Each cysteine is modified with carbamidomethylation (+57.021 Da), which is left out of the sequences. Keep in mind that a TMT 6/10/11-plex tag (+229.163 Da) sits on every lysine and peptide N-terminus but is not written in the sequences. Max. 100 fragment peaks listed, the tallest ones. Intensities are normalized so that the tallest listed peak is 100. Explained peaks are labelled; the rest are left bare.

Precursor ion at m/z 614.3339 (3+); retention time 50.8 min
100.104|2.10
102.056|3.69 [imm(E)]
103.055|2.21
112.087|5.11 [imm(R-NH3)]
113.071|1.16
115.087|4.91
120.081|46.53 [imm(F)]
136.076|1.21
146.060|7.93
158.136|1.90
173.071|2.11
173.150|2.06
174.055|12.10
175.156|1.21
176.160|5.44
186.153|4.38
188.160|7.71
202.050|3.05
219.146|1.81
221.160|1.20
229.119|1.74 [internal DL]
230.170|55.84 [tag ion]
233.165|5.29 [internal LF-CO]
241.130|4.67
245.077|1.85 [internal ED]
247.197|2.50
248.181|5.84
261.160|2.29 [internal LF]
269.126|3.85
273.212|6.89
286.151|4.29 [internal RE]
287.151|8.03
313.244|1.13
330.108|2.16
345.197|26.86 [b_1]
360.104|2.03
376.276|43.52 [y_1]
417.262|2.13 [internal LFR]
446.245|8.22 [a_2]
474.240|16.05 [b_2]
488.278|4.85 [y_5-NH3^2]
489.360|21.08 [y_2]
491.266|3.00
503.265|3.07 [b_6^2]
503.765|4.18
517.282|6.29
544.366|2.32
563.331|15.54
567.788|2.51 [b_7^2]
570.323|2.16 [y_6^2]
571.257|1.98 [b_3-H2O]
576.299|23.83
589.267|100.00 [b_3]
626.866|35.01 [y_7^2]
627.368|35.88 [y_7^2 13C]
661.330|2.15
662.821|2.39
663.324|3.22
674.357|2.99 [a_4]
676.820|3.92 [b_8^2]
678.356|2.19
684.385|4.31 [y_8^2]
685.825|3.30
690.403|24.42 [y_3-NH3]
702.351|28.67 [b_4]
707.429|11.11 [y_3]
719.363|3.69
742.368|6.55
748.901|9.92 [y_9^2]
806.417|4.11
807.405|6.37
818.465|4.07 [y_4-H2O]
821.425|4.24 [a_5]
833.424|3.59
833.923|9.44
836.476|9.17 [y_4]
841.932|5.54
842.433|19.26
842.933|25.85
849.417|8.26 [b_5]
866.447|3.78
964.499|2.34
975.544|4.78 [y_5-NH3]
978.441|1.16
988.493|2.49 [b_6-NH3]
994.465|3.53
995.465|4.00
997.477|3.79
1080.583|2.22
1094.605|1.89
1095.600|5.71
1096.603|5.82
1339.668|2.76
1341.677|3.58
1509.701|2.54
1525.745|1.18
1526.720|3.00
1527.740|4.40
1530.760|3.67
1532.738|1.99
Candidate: DEDLFREW(diox)LK (0.90)
Chemical formula: C78[13C]8H131N17[15N]2O25; Theoretical neutral mass: 1839.9773 Da; Backbone bonds with an ion: 9 of 9; Source protein: Barrier-to-autointegration factor (Banf1, O54962); Position in protein: 55-64; Species: Mus musculus; Observed mass: 1839.980 Da

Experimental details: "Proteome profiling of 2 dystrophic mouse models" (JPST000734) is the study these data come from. The sample was obtained from Mus musculus. Conditions of this sample: strain: C57BL/6 background; material: tibialis anterior muscle; health: mixed: healthy and Duchenne muscular dystrophy models; time: 80 weeks of age; multiplexed genotypes: wild type, mdx, mdx52 (3 mice each); fraction: IEF fraction 34. Protease used: trypsin. Instrument and fragmentation method: Q Exactive, HCD.